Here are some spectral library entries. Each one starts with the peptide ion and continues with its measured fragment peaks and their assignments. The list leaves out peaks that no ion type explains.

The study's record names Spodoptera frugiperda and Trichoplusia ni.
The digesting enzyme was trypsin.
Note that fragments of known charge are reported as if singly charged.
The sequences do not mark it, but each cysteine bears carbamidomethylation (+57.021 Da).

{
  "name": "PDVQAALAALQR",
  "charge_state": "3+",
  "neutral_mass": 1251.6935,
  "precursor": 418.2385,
  "peakList": [[143.081, 3, "internal AA"], [157.134, 11, "internal AL-CO"], [175.119, 20, "y1"], [185.128, 8, "internal AL"], [200.103, 3, "internal QA"], [213.087, 26, "b2"], [242.150, 3, "internal LQ"], [256.166, 3, "internal AAL"], [271.140, 6, "internal QAA"], [284.160, 6, "a3"], [286.150, 14, "y2-NH3"], [303.178, 20, "y2"], [312.155, 16, "b3"], [399.237, 7, "y3-NH3"], [416.263, 43, "y3"], [422.203, 2, "b4-H2O"], [440.214, 41, "b4"], [470.273, 2, "y4-NH3"], [483.255, 8, "a5"], [487.299, 76, "y4"], [493.244, 3, "b5-H2O"], [511.252, 50, "b5"], [554.294, 6, "a6"], [558.337, 100, "y5"], [582.289, 41, "b6"], [671.420, 40, "y6"], [695.372, 9, "b7"]]
}
Reliability: secure

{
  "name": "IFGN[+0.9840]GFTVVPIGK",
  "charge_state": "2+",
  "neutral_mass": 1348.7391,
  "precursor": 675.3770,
  "peakList": [[120.081, 28, "Imm-F"], [183.149, 4, "internal PI-CO"], [186.124, 2, "y2-H2O"], [204.135, 16, "y2"], [205.097, 3, "internal FG"], [211.145, 2, "internal PI"], [233.165, 53, "a2"], [261.160, 16, "b2"], [268.166, 2, "internal PIG"], [317.218, 4, "y3"], [318.181, 4, "b3"], [320.124, 2, "internal FGN[+0.9840]"], [377.147, 5, "internal FGN[+0.9840]G"], [396.260, 5, "y4-H2O"], [414.271, 100, "y4"], [513.340, 20, "y5"], [612.409, 8, "y6"], [713.457, 19, "y7"], [860.524, 8, "y8"], [917.549, 9, "y9"], [1032.572, 13, "y10"], [1071.581, 4, "y11-H2O"], [1089.595, 60, "y11"], [1236.664, 14, "y12"]]
}
Reliability: secure